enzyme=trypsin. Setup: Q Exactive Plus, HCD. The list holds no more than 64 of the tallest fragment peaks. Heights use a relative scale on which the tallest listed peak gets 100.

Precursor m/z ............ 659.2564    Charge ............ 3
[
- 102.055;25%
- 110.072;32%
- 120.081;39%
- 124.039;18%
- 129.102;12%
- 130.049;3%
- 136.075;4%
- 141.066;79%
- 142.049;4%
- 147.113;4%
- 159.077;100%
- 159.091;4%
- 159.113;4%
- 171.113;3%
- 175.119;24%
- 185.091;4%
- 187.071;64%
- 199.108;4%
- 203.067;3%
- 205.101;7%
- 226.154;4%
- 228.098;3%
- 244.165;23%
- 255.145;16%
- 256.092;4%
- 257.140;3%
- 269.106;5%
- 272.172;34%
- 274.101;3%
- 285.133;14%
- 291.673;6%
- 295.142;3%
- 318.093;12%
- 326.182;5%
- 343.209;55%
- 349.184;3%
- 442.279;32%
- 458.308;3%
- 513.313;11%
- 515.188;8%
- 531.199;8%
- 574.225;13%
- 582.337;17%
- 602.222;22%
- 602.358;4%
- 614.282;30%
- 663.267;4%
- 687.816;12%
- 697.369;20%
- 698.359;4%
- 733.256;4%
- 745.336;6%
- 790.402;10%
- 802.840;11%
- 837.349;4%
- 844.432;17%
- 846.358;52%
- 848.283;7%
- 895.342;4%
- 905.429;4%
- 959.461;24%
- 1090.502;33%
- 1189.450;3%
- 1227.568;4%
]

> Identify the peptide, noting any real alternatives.
GESDDFHMDFDS[Phospho]AVAPR
Conf.: 0.99

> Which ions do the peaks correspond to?
- 102.055: imm. E
- 110.072: imm. H
- 120.081: imm. F
- 159.077: a2
- 171.113: int AV
- 175.119: y1
- 187.071: b2
- 203.067: int SD
- 255.145: y2-NH3
- 256.092: b3-H2O
- 257.140: int FH-CO
- 269.106: int HM
- 272.172: y2
- 274.101: b3
- 285.133: int FH
- 291.673: y6-H3PO4 2+
- 318.093: int SDD
- 326.182: y3-NH3
- 343.209: y3
- 349.184: y7-H3PO4 2+
- 442.279: y4
- 513.313: y5
- 515.188: int DDFH
- 531.199: int DFHM
- 582.337: y6-H3PO4
- 614.282: y11-H3PO4 2+
- 663.267: y11 2+
- 687.816: y12-H3PO4 2+
- 697.369: y7-H3PO4
- 745.336: y13-H3PO4 2+
- 802.840: y14-H3PO4 2+
- 844.432: y8-H3PO4
- 846.358: y15-H3PO4 2+
- 895.342: y15 2+
- 959.461: y9-H3PO4
- 1090.502: y10-H3PO4
- 1227.568: y11-H3PO4

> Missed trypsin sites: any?
No site was missed.

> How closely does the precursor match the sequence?
The theoretical value, m/z 659.2558, yields a relative error of +0.9 ppm.

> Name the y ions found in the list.
y1, y2, y3, y4, y5, y11 and y15.